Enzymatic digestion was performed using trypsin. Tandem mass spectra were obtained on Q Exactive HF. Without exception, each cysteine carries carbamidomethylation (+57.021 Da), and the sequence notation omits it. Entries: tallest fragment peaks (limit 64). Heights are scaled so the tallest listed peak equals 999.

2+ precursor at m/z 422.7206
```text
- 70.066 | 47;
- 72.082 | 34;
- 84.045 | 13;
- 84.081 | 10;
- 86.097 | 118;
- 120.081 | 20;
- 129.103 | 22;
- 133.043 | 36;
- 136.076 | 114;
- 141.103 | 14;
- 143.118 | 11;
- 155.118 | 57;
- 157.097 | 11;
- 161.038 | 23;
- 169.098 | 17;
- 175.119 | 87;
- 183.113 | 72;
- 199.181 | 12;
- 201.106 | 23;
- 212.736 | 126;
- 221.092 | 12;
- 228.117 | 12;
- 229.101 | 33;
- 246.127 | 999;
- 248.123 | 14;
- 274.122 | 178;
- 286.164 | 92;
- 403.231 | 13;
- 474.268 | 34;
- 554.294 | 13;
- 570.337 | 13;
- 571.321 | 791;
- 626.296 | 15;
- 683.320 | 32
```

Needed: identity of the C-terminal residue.
The residue is arginine (R).

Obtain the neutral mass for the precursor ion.
Take the m/z, subtract 1.00728, multiply what remains by 2, and you get 843.427 Da.

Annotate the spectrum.
70.066 (imm. P) | 86.097 (imm. L/I) | 133.043 (a1) | 141.103 (PA-CO internal) | 169.098 (PA internal) | 175.119 (y1) | 246.127 (a2) | 274.122 (b2) | 286.164 (y5²⁺) | 403.231 (y3) | 474.268 (y4) | 554.294 (y5-NH3) | 571.321 (y5)

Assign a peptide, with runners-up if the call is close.
CIPAIDR
Match confidence: very strong, 99%

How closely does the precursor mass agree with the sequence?
Computed m/z 422.7209, giving -0.7 ppm error.

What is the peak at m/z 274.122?
Assignment for m/z 274.122: b2, i.e. the first 2 residues (CI), charge 1+.

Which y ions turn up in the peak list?
y1, y3, y4 and y5.

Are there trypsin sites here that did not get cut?
None were missed.